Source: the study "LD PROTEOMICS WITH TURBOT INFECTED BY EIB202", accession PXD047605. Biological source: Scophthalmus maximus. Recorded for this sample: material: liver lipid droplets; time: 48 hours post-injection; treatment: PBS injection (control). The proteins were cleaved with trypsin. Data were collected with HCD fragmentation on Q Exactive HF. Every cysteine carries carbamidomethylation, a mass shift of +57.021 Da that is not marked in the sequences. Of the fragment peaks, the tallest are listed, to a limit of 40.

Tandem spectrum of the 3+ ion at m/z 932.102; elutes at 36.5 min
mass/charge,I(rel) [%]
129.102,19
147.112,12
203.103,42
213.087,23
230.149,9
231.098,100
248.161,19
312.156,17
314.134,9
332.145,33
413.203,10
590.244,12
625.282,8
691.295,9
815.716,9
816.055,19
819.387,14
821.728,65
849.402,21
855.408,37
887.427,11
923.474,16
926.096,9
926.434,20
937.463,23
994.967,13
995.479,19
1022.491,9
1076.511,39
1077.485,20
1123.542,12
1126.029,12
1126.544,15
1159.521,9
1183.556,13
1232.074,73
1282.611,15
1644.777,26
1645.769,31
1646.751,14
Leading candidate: TETPDVYDTKPGETHTYYWYVTK - 99%
Elemental formula: C129H180N28O42 | Calculated monoisotopic mass: 2793.2810 Da | Bonds covered: 12 of 22 | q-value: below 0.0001 | Order not shown by the fragments: T1-E2, T9-K10, P11-H15, Y17-V21
Assigned peaks: 147.112 y1, 248.161 y2, 1022.491 y7, 1123.542 y8, 1644.777 y13, 937.463 y15++, 994.967 y16++, 1076.511 y17++, 1126.029 y18++, 1183.556 y19++, 1232.074 y20++, 1282.611 y21++, 855.408 y21+++, 231.098 b2, 332.145 b3, 129.102 y1-H2O, 230.149 y2-H2O, 213.087 b2-H2O, 314.134 b3-H2O, 625.282 b6-H2O, 203.103 a2, 926.096 p-H2O+++, 926.434 p-NH3+++, 312.156 PDV internal, 413.203 TPDV internal, 590.244 PDVYD internal, 691.295 PDVYDT internal, 1645.769 y13 isotope